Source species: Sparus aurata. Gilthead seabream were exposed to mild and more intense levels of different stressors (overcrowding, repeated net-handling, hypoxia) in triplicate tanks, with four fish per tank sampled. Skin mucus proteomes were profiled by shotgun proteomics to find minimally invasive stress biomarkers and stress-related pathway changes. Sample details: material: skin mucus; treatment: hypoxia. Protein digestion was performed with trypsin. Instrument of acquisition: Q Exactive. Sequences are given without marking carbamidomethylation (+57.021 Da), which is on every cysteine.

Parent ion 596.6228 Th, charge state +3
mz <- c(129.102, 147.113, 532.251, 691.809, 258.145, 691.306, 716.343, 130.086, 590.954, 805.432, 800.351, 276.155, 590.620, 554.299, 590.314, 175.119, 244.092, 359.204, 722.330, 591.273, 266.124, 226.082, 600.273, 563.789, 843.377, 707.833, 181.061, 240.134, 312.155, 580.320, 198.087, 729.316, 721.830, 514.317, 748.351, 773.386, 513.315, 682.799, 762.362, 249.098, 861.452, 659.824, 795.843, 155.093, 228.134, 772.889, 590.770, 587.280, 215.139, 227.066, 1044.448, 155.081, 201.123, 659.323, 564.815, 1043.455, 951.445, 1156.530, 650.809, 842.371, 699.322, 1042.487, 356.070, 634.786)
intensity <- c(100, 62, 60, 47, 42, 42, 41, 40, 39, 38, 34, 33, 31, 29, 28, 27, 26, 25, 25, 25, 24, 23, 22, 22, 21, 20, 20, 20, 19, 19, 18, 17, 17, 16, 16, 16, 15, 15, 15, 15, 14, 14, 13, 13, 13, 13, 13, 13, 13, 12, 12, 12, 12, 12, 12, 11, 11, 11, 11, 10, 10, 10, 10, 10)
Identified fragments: 147.113: y1 +K, 276.155: y2 +E, 590.314: y5 +SNI, 762.362: y7 +GD, 659.323: y12++, 716.343: y13++ +N, 772.889: y14++ +I, 244.092: b2 +QD, 129.102: y1-H2O, 130.086: y1-NH3, 258.145: y2-H2O, 650.809: y12-NH3++, 707.833: y13-NH3++, 226.082: b2-H2O, 227.066: b2-NH3, 590.770: b11-H2O++, 691.306: b13-H2O++, 590.620: p-H2O+++, 228.134: internal-IN, 590.954: p-H2O+++ iso1, 659.824: y12++ iso1, 691.809: b13-H2O++ iso1, 773.386: y14++ iso1
Putative peptide: QDINQARAEGDSNIEK
Estimated confidence: probable
Chemical formula: C71H118N24O30; Share of listed intensity explained: 48%; Cleavages seen: 7 of 15; Protein: Keratin, type II cytoskeletal 8 (LOC115577207, A0A671WU88); Protein positions: 279-294; Protein's organism: Sparus aurata; Precursor neutral mass: 1786.847 Da